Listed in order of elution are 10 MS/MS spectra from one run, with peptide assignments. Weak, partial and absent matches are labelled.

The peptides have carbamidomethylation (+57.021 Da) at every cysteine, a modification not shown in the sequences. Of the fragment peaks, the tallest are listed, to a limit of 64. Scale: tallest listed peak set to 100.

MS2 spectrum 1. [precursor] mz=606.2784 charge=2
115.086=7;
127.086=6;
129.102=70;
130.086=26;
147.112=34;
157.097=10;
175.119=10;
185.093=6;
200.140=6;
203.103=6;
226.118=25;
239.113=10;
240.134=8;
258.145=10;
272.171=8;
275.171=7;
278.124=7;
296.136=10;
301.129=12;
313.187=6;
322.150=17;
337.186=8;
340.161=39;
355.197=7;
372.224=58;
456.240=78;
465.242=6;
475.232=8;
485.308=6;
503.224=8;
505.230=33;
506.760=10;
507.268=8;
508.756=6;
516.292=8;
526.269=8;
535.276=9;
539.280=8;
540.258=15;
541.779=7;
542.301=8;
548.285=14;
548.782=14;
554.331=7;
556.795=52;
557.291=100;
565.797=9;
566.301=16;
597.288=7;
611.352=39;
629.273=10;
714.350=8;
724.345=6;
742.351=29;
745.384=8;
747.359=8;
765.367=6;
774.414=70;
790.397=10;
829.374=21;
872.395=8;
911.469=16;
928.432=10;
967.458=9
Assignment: TTHYGS[+79.9663]LPQK (0.99)
Error: +3.2 ppm | Taxon: Mus musculus | Order taken from the database: G5-S6
Assigned peaks:
115.086=7 [?];
127.086=6 [?];
129.102=70 [y1-18];
130.086=26 [y1-17];
147.112=34 [y1];
157.097=10 [?];
175.119=10 [?];
185.093=6 [b2-18];
200.140=6 [?];
203.103=6 [b2];
226.118=25 [int PQ];
239.113=10 [int TH];
240.134=8 [?];
258.145=10 [y2-17];
272.171=8 [?];
275.171=7 [y2];
278.124=7 [?];
296.136=10 [?];
301.129=12 [int HY];
313.187=6 [?];
322.150=17 [b3-18];
337.186=8 [?];
340.161=39 [b3];
355.197=7 [y3-17];
372.224=58 [y3];
456.240=78 [y8-98^2];
465.242=6 [?];
475.232=8 [a4];
485.308=6 [y4];
503.224=8 [b4];
505.230=33 [y8^2];
506.760=10 [y9-98^2];
507.268=8 [?];
508.756=6 [?];
516.292=8 [?];
526.269=8 [?];
535.276=9 [?];
539.280=8 [?];
540.258=15 [?];
541.779=7 [?];
542.301=8 [?];
548.285=14 [?];
548.782=14 [?];
554.331=7 [y5-98];
556.795=52 [?];
557.291=100 [p-98^2];
565.797=9 [?];
566.301=16 [?];
597.288=7 [?];
611.352=39 [y6-98];
629.273=10 [b6-98];
714.350=8 [?];
724.345=6 [?];
742.351=29 [b7-98];
745.384=8 [?];
747.359=8 [?];
765.367=6 [?];
774.414=70 [y7-98];
790.397=10 [?];
829.374=21 [?];
872.395=8 [y7];
911.469=16 [y8-98];
928.432=10 [?];
967.458=9 [b9-98]

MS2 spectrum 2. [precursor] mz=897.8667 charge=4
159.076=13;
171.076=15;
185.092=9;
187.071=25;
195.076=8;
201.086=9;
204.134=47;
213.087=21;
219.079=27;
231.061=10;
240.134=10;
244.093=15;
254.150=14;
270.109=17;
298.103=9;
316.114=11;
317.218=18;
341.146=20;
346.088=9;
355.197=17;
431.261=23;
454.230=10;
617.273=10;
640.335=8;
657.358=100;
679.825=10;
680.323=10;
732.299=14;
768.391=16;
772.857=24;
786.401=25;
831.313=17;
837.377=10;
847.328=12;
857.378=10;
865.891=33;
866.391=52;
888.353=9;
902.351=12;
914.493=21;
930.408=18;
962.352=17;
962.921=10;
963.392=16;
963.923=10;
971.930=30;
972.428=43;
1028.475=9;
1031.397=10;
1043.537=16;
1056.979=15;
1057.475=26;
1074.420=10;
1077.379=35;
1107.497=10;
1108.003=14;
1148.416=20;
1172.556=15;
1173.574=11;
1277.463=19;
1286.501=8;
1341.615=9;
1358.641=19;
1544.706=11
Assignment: DMKGGQDDDDAETGLT[+79.9663]EGEGEGEEEKEPENLGK (0.99)
Error: +3.4 ppm | Order taken from the database: D1-Q6, T13-T16, G20-E21, G22-E24, P28-E29, G32-K33
Assigned peaks:
159.076=13 [int TG];
171.076=15 [?];
185.092=9 [?];
187.071=25 [int DA];
195.076=8 [?];
201.086=9 [int AE];
204.134=47 [y2];
213.087=21 [?];
219.079=27 [a2];
231.061=10 [int DD];
240.134=10 [?];
244.093=15 [int QD];
254.150=14 [?];
270.109=17 [?];
298.103=9 [int DAE-18];
316.114=11 [int DAE];
317.218=18 [y3];
341.146=20 [int PEN];
346.088=9 [int DDD];
355.197=17 [int KEP];
431.261=23 [y4];
454.230=10 [int PENL];
617.273=10 [b6];
640.335=8 [y6-17];
657.358=100 [y6];
679.825=10 [y12^2];
680.323=10 [y12^2 13C];
732.299=14 [b7];
768.391=16 [y7-18];
772.857=24 [y14^2];
786.401=25 [y7];
831.313=17 [?];
837.377=10 [y15^2];
847.328=12 [b8];
857.378=10 [y16-17^2];
865.891=33 [y16^2];
866.391=52 [y16^2 13C];
888.353=9 [?];
902.351=12 [?];
914.493=21 [y8];
930.408=18 [y17^2];
962.352=17 [b9];
962.921=10 [?];
963.392=16 [?];
963.923=10 [?];
971.930=30 [y18-98^2];
972.428=43 [y18-98^2 13C];
1028.475=9 [y19-98^2];
1031.397=10 [?];
1043.537=16 [y9];
1056.979=15 [y20-98^2];
1057.475=26 [y20-98^2 13C];
1074.420=10 [?];
1077.379=35 [b10];
1107.497=10 [y21-98^2];
1108.003=14 [y21-98^2 13C];
1148.416=20 [b11];
1172.556=15 [?];
1173.574=11 [?];
1277.463=19 [b12];
1286.501=8 [?];
1341.615=9 [y12-17];
1358.641=19 [y12];
1544.706=11 [y14]

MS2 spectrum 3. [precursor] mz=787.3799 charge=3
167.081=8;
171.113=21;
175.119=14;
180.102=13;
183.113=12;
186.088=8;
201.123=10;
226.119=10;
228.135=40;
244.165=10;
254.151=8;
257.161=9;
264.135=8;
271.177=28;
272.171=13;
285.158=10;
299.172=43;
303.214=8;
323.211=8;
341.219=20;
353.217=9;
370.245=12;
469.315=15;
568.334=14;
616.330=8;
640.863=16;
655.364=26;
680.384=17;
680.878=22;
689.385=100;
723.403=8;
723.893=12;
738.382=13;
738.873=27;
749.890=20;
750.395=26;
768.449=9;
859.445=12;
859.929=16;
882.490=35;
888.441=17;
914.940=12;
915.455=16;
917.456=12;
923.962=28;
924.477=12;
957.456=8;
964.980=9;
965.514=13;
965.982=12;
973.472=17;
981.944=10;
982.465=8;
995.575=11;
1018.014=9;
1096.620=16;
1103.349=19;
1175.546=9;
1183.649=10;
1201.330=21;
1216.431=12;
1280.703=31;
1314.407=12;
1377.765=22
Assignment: LGGAVEDSSS[+79.9663]PPSTLNLSGAHRK (0.95)
Error: +0.4 ppm | Taxon: Mus musculus | Order taken from the database: L1-G2, E6-D7, S8-S10, G19-H21, R22-K23
Assigned peaks:
167.081=8 [?];
171.113=21 [b2];
175.119=14 [?];
180.102=13 [?];
183.113=12 [int LS-18];
186.088=8 [int GGA];
201.123=10 [int LS];
226.119=10 [?];
228.135=40 [b3];
244.165=10 [?];
254.151=8 [?];
257.161=9 [?];
264.135=8 [?];
271.177=28 [a4];
272.171=13 [?];
285.158=10 [int GGAV];
299.172=43 [b4];
303.214=8 [y2];
323.211=8 [?];
341.219=20 [int LNL];
353.217=9 [?];
370.245=12 [?];
469.315=15 [?];
568.334=14 [y5];
616.330=8 [?];
640.863=16 [y12^2];
655.364=26 [y6];
680.384=17 [y13-18^2];
680.878=22 [y13-17^2];
689.385=100 [y13^2];
723.403=8 [?];
723.893=12 [y14-98^2];
738.382=13 [?];
738.873=27 [?];
749.890=20 [?];
750.395=26 [?];
768.449=9 [y7];
859.445=12 [?];
859.929=16 [y16^2];
882.490=35 [y8];
888.441=17 [?];
914.940=12 [?];
915.455=16 [?];
917.456=12 [?];
923.962=28 [?];
924.477=12 [?];
957.456=8 [?];
964.980=9 [?];
965.514=13 [?];
965.982=12 [?];
973.472=17 [?];
981.944=10 [y18^2];
982.465=8 [b11-98];
995.575=11 [y9];
1018.014=9 [y20-98^2];
1096.620=16 [y10];
1103.349=19 [?];
1175.546=9 [?];
1183.649=10 [y11];
1201.330=21 [?];
1216.431=12 [?];
1280.703=31 [y12];
1314.407=12 [?];
1377.765=22 [y13]

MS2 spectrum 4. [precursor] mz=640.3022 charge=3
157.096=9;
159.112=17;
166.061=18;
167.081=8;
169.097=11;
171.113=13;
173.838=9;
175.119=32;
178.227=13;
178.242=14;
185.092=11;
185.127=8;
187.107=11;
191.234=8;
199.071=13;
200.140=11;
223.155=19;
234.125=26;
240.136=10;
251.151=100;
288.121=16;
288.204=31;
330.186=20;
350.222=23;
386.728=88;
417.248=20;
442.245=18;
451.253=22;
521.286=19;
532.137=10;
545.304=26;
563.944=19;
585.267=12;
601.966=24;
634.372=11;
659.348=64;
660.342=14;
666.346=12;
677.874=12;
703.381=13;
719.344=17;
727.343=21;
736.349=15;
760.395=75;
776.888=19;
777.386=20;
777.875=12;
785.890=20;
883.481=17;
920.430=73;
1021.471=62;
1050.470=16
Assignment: LHVGNIS[+79.9663]PTCTNQELR (0.99)
Error: +4.1 ppm | Order taken from the database: L1-H2, G4-N5, S7-P8
Assigned peaks:
157.096=9 [int VG];
159.112=17 [?];
166.061=18 [?];
167.081=8 [?];
169.097=11 [?];
171.113=13 [?];
173.838=9 [?];
175.119=32 [y1];
178.227=13 [?];
178.242=14 [?];
185.092=11 [?];
185.127=8 [?];
187.107=11 [?];
191.234=8 [?];
199.071=13 [?];
200.140=11 [?];
223.155=19 [a2];
234.125=26 [?];
240.136=10 [?];
251.151=100 [b2];
288.121=16 [?];
288.204=31 [y2];
330.186=20 [?];
350.222=23 [b3];
386.728=88 [?];
417.248=20 [y3];
442.245=18 [?];
451.253=22 [b9-98^2];
521.286=19 [b5];
532.137=10 [?];
545.304=26 [y4];
563.944=19 [?];
585.267=12 [?];
601.966=24 [?];
634.372=11 [b6];
659.348=64 [y5];
660.342=14 [?];
666.346=12 [?];
677.874=12 [?];
703.381=13 [b7-98];
719.344=17 [?];
727.343=21 [?];
736.349=15 [y13-98^2];
760.395=75 [y6];
776.888=19 [?];
777.386=20 [?];
777.875=12 [?];
785.890=20 [y14-98^2];
883.481=17 [?];
920.430=73 [y7];
1021.471=62 [y8];
1050.470=16 [?]

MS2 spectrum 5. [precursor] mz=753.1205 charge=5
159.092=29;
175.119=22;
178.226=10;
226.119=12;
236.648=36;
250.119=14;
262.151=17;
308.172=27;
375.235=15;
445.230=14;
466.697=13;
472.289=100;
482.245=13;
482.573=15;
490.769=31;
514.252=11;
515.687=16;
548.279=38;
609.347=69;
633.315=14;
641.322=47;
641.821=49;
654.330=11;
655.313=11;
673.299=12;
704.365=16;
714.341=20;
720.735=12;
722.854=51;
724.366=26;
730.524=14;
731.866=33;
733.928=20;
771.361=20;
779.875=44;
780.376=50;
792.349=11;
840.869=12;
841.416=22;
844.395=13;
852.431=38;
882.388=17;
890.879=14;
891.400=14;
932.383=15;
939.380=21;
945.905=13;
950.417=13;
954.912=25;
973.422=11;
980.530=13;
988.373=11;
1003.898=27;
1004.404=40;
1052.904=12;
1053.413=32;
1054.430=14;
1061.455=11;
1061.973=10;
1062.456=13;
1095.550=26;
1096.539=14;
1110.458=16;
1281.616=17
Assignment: IGHHSTS[+79.9663]DDSSAYRS[+79.9663]VDEVNYWDKQDHPISR (0.25); alternatively IGHHSTS[+79.9663]DDS[+79.9663]SAYRSVDEVNYWDKQDHPISR (0.15); alternatively IGHHSTS[+79.9663]DDSS[+79.9663]AYRSVDEVNYWDKQDHPISR (0.15); alternatively IGHHS[+79.9663]TSDDSSAYRS[+79.9663]VDEVNYWDKQDHPISR (0.05)
Positional isomers that this scan does not fully resolve.
Assigned peaks for the first candidate:
159.092=29 [imm. W];
175.119=22 [y1];
178.226=10 [?];
226.119=12 [?];
236.648=36 [y4^2];
250.119=14 [?];
262.151=17 [y2];
308.172=27 [b3];
375.235=15 [y3];
445.230=14 [b4];
466.697=13 [b9-98^2];
472.289=100 [y4];
482.245=13 [y11^3];
482.573=15 [?];
490.769=31 [y8^2];
514.252=11 [b5-18];
515.687=16 [b9^2];
548.279=38 [y9^2];
609.347=69 [y5];
633.315=14 [b6];
641.322=47 [y10^2];
641.821=49 [y10^2 13C];
654.330=11 [?];
655.313=11 [?];
673.299=12 [?];
704.365=16 [?];
714.341=20 [y11-17^2];
720.735=12 [?];
722.854=51 [y11^2];
724.366=26 [y6];
730.524=14 [?];
731.866=33 [?];
733.928=20 [?];
771.361=20 [y12-17^2];
779.875=44 [y12^2];
780.376=50 [y12^2 13C];
792.349=11 [?];
840.869=12 [?];
841.416=22 [?];
844.395=13 [?];
852.431=38 [y7];
882.388=17 [y21^3];
890.879=14 [?];
891.400=14 [?];
932.383=15 [b9-98];
939.380=21 [b17-98^2];
945.905=13 [?];
950.417=13 [?];
954.912=25 [?];
973.422=11 [?];
980.530=13 [y8];
988.373=11 [b17^2];
1003.898=27 [b18-98^2];
1004.404=40 [b18-98^2 13C];
1052.904=12 [b18^2];
1053.413=32 [?];
1054.430=14 [?];
1061.455=11 [?];
1061.973=10 [?];
1062.456=13 [?];
1095.550=26 [y9];
1096.539=14 [?];
1110.458=16 [b20-98^2];
1281.616=17 [y10]

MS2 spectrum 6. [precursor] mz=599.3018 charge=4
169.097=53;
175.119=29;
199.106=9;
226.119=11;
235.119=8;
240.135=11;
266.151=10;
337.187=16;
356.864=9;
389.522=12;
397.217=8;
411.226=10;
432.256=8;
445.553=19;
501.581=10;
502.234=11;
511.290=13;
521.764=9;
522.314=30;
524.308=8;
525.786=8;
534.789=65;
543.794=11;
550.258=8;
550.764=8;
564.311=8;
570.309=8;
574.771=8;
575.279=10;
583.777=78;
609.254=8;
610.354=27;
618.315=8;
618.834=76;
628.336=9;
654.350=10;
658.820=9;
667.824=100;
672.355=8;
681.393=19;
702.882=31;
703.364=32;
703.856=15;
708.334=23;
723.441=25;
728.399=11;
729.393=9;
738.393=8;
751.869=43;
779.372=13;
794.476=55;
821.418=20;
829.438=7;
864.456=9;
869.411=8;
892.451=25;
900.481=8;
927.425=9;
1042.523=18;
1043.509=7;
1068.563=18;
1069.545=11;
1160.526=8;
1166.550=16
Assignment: AKS[+79.9663]ELVLAPAPAPAATHS[+79.9663]PLHR (0.90); alternatively AKS[+79.9663]ELVLAPAPAPAAT[+79.9663]HSPLHR (0.05)
Positional isomers that this scan does not fully resolve.
Error: +5.1 ppm | Taxon: Mus musculus | Order taken from the database: A1-V6, P9-A10, P11-A12, P13-A15, T16-S18, P19-H21
Assigned peaks for the first candidate:
169.097=53 [int AP];
175.119=29 [y1];
199.106=9 [?];
226.119=11 [?];
235.119=8 [?];
240.135=11 [int APA];
266.151=10 [int PAP];
337.187=16 [int APAP];
356.864=9 [?];
389.522=12 [y10^3];
397.217=8 [?];
411.226=10 [?];
432.256=8 [?];
445.553=19 [y12^3];
501.581=10 [y14^3];
502.234=11 [?];
511.290=13 [b5-98];
521.764=9 [?];
522.314=30 [y4];
524.308=8 [?];
525.786=8 [?];
534.789=65 [y10-98^2];
543.794=11 [?];
550.258=8 [?];
550.764=8 [?];
564.311=8 [?];
570.309=8 [y11-98^2];
574.771=8 [y10-18^2];
575.279=10 [?];
583.777=78 [y10^2];
609.254=8 [?];
610.354=27 [b6-98];
618.315=8 [?];
618.834=76 [y12-98^2];
628.336=9 [?];
654.350=10 [b13-18^2];
658.820=9 [y12-18^2];
667.824=100 [y12^2];
672.355=8 [?];
681.393=19 [?];
702.882=31 [y14-98^2];
703.364=32 [?];
703.856=15 [?];
708.334=23 [b6];
723.441=25 [b7-98];
728.399=11 [y6-98];
729.393=9 [?];
738.393=8 [y15-98^2];
751.869=43 [y14^2];
779.372=13 [?];
794.476=55 [b8-98];
821.418=20 [b7];
829.438=7 [y7-98];
864.456=9 [a8];
869.411=8 [?];
892.451=25 [b8];
900.481=8 [y8-98];
927.425=9 [y7];
1042.523=18 [?];
1043.509=7 [b10-17];
1068.563=18 [y10-98];
1069.545=11 [?];
1160.526=8 [?];
1166.550=16 [y10]

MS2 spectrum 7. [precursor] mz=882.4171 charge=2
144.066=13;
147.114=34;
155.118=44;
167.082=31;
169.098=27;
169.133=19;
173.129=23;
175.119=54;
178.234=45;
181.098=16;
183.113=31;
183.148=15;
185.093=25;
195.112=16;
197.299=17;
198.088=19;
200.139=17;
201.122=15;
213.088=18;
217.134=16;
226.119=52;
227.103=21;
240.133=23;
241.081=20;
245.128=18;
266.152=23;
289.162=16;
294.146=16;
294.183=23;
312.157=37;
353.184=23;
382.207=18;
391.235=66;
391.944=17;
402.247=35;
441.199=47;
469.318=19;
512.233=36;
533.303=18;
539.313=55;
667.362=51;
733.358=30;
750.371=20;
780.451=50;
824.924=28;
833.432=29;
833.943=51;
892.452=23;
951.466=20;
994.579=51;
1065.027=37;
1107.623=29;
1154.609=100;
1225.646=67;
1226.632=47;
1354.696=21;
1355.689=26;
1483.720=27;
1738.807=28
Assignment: S[+79.9663]IEEACLTLQHLNR (0.99)
Error: +7.0 ppm | Taxon: Mus musculus | Order taken from the database: S1-I2, L7-T8, Q10-H11
Assigned peaks:
144.066=13 [?];
147.114=34 [?];
155.118=44 [?];
167.082=31 [?];
169.098=27 [?];
169.133=19 [?];
173.129=23 [?];
175.119=54 [y1];
178.234=45 [?];
181.098=16 [?];
183.113=31 [b2-98];
183.148=15 [?];
185.093=25 [?];
195.112=16 [?];
197.299=17 [?];
198.088=19 [?];
200.139=17 [?];
201.122=15 [?];
213.088=18 [?];
217.134=16 [?];
226.119=52 [?];
227.103=21 [?];
240.133=23 [?];
241.081=20 [?];
245.128=18 [?];
266.152=23 [?];
289.162=16 [y2];
294.146=16 [?];
294.183=23 [?];
312.157=37 [b3-98];
353.184=23 [?];
382.207=18 [?];
391.235=66 [?];
391.944=17 [?];
402.247=35 [y3];
441.199=47 [b4-98];
469.318=19 [?];
512.233=36 [b5-98];
533.303=18 [?];
539.313=55 [?];
667.362=51 [y5];
733.358=30 [y12-18^2];
750.371=20 [?];
780.451=50 [y6];
824.924=28 [?];
833.432=29 [p-98^2];
833.943=51 [?];
892.452=23 [?];
951.466=20 [?];
994.579=51 [y8];
1065.027=37 [?];
1107.623=29 [?];
1154.609=100 [y9];
1225.646=67 [y10];
1226.632=47 [?];
1354.696=21 [y11];
1355.689=26 [y11 13C];
1483.720=27 [y12];
1738.807=28 [?]

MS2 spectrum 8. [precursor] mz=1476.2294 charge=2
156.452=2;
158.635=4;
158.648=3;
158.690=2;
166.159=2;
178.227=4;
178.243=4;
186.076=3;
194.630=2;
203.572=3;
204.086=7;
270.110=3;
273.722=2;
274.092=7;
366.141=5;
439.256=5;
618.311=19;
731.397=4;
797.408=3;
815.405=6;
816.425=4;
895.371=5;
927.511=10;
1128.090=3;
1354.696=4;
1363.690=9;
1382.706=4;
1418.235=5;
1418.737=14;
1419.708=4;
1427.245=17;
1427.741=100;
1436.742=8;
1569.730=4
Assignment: RRGS[+79.9663]GSVDETLFALPAASEPVIPSSAEK (0.30); alternatively RRGSGS[+79.9663]VDETLFALPAASEPVIPSSAEK (0.25); alternatively RRGSGSVDET[+79.9663]LFALPAASEPVIPSSAEK (0.05)
Positional isomers that this scan does not fully resolve.
Assigned peaks for the first candidate:
156.452=2 [?];
158.635=4 [?];
158.648=3 [?];
158.690=2 [?];
166.159=2 [?];
178.227=4 [?];
178.243=4 [?];
186.076=3 [?];
194.630=2 [?];
203.572=3 [?];
204.086=7 [?];
270.110=3 [?];
273.722=2 [?];
274.092=7 [?];
366.141=5 [?];
439.256=5 [b4-98];
618.311=19 [y6];
731.397=4 [y7];
797.408=3 [b8-98];
815.405=6 [?];
816.425=4 [?];
895.371=5 [b8];
927.511=10 [y9];
1128.090=3 [?];
1354.696=4 [?];
1363.690=9 [?];
1382.706=4 [y14];
1418.235=5 [?];
1418.737=14 [?];
1419.708=4 [?];
1427.245=17 [p-98^2];
1427.741=100 [?];
1436.742=8 [?];
1569.730=4 [b14]

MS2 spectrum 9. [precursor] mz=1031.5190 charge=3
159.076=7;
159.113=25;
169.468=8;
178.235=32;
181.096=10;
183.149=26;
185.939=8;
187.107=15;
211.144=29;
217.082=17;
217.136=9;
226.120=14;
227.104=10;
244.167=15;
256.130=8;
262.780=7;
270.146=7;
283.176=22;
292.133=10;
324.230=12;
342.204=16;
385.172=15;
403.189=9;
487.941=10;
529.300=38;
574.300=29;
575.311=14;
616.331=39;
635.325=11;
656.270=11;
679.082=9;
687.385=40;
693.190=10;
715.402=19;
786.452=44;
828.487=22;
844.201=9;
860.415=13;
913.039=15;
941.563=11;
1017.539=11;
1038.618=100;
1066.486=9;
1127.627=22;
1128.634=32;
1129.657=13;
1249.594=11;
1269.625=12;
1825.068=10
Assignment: SVSEINSDDELPGKGY[+79.9663]ALVPIIVSPSTPK (0.55); alternatively SVSEINS[+79.9663]DDELPGKGYALVPIIVSPSTPK (0.30)
Positional isomers that this scan does not fully resolve.
Taxon: Mus musculus
Assigned peaks for the first candidate:
159.076=7 [?];
159.113=25 [a2];
169.468=8 [?];
178.235=32 [?];
181.096=10 [?];
183.149=26 [?];
185.939=8 [?];
187.107=15 [b2];
211.144=29 [?];
217.082=17 [?];
217.136=9 [?];
226.120=14 [?];
227.104=10 [?];
244.167=15 [y2];
256.130=8 [b3-18];
262.780=7 [?];
270.146=7 [?];
283.176=22 [int PGK];
292.133=10 [?];
324.230=12 [int PII];
342.204=16 [?];
385.172=15 [b4-18];
403.189=9 [b4];
487.941=10 [?];
529.300=38 [y5];
574.300=29 [?];
575.311=14 [?];
616.331=39 [y6];
635.325=11 [?];
656.270=11 [?];
679.082=9 [?];
687.385=40 [?];
693.190=10 [?];
715.402=19 [y7];
786.452=44 [?];
828.487=22 [y8];
844.201=9 [?];
860.415=13 [?];
913.039=15 [?];
941.563=11 [y9];
1017.539=11 [?];
1038.618=100 [y10];
1066.486=9 [?];
1127.627=22 [?];
1128.634=32 [?];
1129.657=13 [?];
1249.594=11 [?];
1269.625=12 [?];
1825.068=10 [?]

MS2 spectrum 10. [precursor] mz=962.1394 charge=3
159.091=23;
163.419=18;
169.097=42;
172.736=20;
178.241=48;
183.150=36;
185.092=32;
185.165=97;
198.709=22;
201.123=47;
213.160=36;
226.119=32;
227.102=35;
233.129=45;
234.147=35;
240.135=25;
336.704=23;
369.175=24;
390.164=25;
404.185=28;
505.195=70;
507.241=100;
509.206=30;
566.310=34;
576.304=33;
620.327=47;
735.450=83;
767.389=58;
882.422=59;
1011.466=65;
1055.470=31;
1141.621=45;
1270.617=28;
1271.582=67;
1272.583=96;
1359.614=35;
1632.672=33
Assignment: VLSPLRS[+79.9663]PPLLGSESPYEDFLSADSK (0.45); alternatively VLS[+79.9663]PLRSPPLLGSESPYEDFLSADSK (0.40)
Positional isomers that this scan does not fully resolve.
Taxon: Mus musculus
Assigned peaks for the first candidate:
159.091=23 [?];
163.419=18 [?];
169.097=42 [?];
172.736=20 [?];
178.241=48 [?];
183.150=36 [?];
185.092=32 [int SP];
185.165=97 [a2];
198.709=22 [?];
201.123=47 [int LS];
213.160=36 [b2];
226.119=32 [?];
227.102=35 [?];
233.129=45 [?];
234.147=35 [y2];
240.135=25 [?];
336.704=23 [?];
369.175=24 [?];
390.164=25 [int PYE];
404.185=28 [?];
505.195=70 [int PYED];
507.241=100 [y5];
509.206=30 [?];
566.310=34 [?];
576.304=33 [?];
620.327=47 [y6];
735.450=83 [b7-98];
767.389=58 [y7];
882.422=59 [y8];
1011.466=65 [y9];
1055.470=31 [?];
1141.621=45 [?];
1270.617=28 [?];
1271.582=67 [y11];
1272.583=96 [y11 13C];
1359.614=35 [?];
1632.672=33 [?]

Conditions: The origin of the sample is Mus musculus. Sample details: strain: C57; material: sensorimotor cortex homogenate; treatment: monomeric alpha-synuclein (control); time: 3 months post-injection; extract: phosphopeptide enrichment (PolyMAC). The peptides come from proteins digested with trypsin. Data were collected with HCD fragmentation on Orbitrap Fusion Lumos.